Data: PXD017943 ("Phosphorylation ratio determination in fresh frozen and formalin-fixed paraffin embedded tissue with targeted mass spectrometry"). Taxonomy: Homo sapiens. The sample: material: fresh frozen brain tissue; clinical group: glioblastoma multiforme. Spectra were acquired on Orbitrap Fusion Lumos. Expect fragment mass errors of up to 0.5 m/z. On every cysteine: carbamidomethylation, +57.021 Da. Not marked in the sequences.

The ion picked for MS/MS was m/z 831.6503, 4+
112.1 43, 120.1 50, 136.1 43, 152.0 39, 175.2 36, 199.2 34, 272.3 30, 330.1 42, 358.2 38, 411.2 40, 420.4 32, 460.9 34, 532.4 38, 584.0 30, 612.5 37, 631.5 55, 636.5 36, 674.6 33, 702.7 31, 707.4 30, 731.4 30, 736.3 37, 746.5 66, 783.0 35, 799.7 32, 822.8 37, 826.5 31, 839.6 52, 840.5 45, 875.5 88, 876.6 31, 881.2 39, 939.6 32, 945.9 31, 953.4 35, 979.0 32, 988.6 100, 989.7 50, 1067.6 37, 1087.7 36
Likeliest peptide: none found